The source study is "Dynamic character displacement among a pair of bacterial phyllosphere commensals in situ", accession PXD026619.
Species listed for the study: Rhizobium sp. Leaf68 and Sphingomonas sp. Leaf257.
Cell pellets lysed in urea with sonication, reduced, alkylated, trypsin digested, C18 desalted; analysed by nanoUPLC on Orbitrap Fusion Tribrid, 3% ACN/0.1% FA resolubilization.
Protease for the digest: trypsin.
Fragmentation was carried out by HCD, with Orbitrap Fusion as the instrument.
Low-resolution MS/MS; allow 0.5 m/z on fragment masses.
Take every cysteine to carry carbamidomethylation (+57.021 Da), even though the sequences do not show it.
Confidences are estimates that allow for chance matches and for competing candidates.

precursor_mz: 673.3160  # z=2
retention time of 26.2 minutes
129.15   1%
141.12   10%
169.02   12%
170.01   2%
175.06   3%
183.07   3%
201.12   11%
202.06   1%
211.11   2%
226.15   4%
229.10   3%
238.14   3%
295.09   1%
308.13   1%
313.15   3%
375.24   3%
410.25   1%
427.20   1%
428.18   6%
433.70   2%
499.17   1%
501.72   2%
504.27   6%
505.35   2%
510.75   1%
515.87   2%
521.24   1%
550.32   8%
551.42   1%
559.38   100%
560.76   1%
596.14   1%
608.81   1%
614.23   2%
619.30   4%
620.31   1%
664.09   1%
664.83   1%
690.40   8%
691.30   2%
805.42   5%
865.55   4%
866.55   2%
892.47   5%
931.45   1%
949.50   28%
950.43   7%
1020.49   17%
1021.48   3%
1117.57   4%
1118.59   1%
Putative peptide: EVPAGSDADESIR
Conf.: 99%
Molecular formula: C54H88N16O24
Monoisotopic mass: 1344.6157 Da
Mass error: +1.3 ppm
Cleavages seen: 10 of 12
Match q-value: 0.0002
Assignments:
- y11++, 559.38
- y9, 949.50
- y10, 1020.49
- a2, 201.12
- y6, 690.40
- y11-H2O++, 550.32
- y9 iso1, 950.43
- y4, 504.27
- y7, 805.42
- y8, 892.47
- y5, 619.30
- y11, 1117.57
- y10 iso1, 1021.48
- b2, 229.10
- y1, 175.06
- y3, 375.24
- y4 iso1, 505.35
- y6 iso1, 691.30
- y11 iso1, 1118.59
- y5 iso1, 620.31